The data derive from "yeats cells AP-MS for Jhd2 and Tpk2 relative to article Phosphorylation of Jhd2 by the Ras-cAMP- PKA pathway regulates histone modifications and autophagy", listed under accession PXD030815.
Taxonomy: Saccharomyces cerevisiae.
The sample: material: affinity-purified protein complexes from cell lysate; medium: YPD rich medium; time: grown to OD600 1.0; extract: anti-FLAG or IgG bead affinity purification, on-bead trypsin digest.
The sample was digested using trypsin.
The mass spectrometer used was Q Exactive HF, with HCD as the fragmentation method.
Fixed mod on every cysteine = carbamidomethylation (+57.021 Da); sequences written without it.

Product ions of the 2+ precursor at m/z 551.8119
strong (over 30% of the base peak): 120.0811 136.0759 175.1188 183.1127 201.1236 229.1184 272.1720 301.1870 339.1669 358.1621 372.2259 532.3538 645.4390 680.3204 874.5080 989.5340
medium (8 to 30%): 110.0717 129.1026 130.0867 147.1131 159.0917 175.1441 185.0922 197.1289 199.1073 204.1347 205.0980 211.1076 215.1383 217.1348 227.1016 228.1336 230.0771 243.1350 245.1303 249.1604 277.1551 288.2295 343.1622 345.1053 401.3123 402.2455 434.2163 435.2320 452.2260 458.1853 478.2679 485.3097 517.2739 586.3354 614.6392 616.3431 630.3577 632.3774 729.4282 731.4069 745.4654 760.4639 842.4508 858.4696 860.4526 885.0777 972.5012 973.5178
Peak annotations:
120.08: F immonium
129.10: y1-H2O
130.09: y1-NH3
147.11: y1
201.12: a2
204.13: y2
211.11: b2-H2O
229.12: b2
301.19: y3
358.16: b3
372.23: y4
485.31: y5
632.38: y6
731.41: b6
745.47: y7
874.51: y8
972.50: y9-NH3
989.53: y9
Candidates:
1. LDELFIAPGK (confidence 0.99)
Modified residues: none
Chemical formula: C52H83N11O15
Precursor error: +2.0 ppm
Backbone bonds with an ion: 9 of 9
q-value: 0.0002
Species: Saccharomyces cerevisiae
Observed mass: 1101.609 Da
Termini: one end was not made by the enzyme
Stretches of unproven order: none